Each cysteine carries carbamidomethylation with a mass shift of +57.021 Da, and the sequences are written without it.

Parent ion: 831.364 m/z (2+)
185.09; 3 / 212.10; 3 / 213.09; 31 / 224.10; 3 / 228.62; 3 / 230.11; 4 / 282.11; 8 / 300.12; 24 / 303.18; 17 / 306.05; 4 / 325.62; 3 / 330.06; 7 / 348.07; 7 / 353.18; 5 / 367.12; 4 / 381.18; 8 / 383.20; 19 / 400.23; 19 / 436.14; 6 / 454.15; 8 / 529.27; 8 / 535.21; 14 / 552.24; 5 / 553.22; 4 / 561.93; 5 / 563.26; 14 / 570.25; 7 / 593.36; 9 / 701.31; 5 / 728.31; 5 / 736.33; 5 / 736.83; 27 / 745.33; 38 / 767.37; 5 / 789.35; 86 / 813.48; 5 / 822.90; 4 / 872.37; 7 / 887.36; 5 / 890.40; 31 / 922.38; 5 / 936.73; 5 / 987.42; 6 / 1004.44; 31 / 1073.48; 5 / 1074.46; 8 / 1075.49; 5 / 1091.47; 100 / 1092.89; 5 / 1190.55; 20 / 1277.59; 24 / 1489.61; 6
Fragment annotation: {"y2": 303.18, "y4": 563.26, "y6": 789.35, "y7": 890.40, "y8": 1004.44, "y9": 1091.47, "y10": 1190.55, "y11": 1277.59, "y13++": 745.33, "b6": 570.25, "b9": 872.37, "y8-NH3": 987.42, "y9-H2O": 1073.48, "y9-NH3": 1074.46, "y13-H2O++": 736.33, "y13-NH3++": 736.83, "b4-NH3": 367.12, "b5-NH3": 454.15, "b6-H2O": 552.24, "b6-NH3": 553.22, "PD-CO internal": 185.09, "NP internal": 212.10, "PD internal": 213.09, "PDS-H2O internal": 282.11, "PDS internal": 300.12}
Peptide call: GNPDSVSNTPEMEQR with an M+1 precursor (prob. 85%) / other (prob. 15%)
Modified residues: none | Chemical formula: C65H105N21O28S | Explained intensity: 74% | Bonds covered: 9 of 14 | Protein match: Nuclear valosin-containing protein-like (NVL, O15381) | Residues: 130-144

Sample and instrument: The origin of the sample is Homo sapiens. Experimental condition: material: cell lysate tryptic digest; method: 1D RP UHPLC-MS/MS, 480 min gradient. Protease used: trypsin. Fragment ions were generated by HCD.